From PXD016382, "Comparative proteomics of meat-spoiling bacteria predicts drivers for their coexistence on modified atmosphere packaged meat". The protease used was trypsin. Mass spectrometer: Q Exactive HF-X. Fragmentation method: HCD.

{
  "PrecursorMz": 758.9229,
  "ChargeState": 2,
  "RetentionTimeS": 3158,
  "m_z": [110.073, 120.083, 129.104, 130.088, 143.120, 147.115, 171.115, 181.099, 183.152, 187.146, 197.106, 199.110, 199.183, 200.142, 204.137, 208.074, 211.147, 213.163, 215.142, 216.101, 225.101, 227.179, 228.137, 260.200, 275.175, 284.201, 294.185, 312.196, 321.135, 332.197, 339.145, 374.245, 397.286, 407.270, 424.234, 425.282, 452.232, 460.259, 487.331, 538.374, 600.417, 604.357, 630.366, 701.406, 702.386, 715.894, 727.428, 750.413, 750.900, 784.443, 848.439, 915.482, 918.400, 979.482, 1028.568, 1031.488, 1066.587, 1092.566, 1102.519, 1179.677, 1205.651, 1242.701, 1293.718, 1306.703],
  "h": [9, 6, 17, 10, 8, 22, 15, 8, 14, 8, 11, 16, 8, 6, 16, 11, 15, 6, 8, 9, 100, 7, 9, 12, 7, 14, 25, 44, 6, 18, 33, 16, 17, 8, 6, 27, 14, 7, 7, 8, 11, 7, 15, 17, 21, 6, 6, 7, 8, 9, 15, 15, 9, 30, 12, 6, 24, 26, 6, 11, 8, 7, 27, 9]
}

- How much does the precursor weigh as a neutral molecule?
  It comes to 1515.831 Da, via (m/z − 1.00728) × 2.

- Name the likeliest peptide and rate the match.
  #1 IPTIIMM[Oxidation]AGLQGAGK	98%

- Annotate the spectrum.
  147.12 is y1, 204.14 is y2, 275.18 is y3, 332.20 is y4, 460.26 is y5, 630.37 is y7, 701.41 is y8, 848.44 is y9, 979.48 is y10, 1092.57 is y11, 1205.65 is y12, 1306.70 is y13, 702.39 is y14²⁺, 211.15 is b2, 312.20 is b3, 425.28 is b4, 129.10 is y1-H2O, 130.09 is y1-NH3, 784.44 is y9-CH4SO, 915.48 is y10-CH4SO, 1028.57 is y11-CH4SO, 1242.70 is y13-CH4SO, 294.19 is b3-H2O, 407.27 is b4-H2O, 183.15 is a2, 284.20 is a3, 397.29 is a4, 750.41 is precursor-NH3²⁺, 143.12 is int(GL-CO), 171.12 is int(GL), 181.10 is int(PT-H2O), 187.15 is int(TI-CO), 199.11 is int(PT), 199.18 is int(II-CO), 215.14 is int(TI), 227.18 is int(II)